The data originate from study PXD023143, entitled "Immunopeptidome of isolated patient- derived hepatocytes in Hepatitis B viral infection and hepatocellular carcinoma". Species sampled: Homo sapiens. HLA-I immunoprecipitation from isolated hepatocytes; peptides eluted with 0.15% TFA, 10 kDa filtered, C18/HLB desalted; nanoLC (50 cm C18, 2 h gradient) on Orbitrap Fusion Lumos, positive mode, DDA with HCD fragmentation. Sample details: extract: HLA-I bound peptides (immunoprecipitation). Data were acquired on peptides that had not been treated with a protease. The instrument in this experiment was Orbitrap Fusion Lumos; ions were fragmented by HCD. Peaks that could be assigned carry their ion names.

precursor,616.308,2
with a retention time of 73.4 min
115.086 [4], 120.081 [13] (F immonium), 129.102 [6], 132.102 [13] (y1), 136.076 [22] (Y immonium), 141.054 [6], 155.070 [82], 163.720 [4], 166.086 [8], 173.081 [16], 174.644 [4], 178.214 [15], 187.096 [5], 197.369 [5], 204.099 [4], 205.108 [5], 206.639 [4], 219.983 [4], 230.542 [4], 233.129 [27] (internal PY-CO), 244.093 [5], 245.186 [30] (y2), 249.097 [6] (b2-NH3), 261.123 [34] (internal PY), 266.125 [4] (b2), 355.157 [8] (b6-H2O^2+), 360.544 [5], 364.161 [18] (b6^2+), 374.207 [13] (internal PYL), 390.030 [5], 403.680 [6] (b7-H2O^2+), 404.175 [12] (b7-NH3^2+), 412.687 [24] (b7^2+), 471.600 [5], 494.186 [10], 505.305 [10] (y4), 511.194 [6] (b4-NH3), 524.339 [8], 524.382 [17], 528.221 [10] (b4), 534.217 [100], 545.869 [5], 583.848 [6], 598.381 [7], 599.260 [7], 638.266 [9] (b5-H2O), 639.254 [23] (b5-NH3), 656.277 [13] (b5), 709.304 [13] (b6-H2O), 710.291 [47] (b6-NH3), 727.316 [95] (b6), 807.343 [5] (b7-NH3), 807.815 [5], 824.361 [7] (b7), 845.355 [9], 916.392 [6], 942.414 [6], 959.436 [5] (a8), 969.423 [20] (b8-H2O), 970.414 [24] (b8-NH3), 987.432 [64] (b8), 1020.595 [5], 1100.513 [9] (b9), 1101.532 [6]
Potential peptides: {"QHDFQAPYLL": "firm"}
Chemical formula: C58H82N14O16 | Monoisotopic mass: 1230.6033 Da | Explained intensity: 60% | Bonds covered: 7 of 9 | Protein's organism: Homo sapiens | Residues whose order the peaks leave open: Q1-H2, D3-F4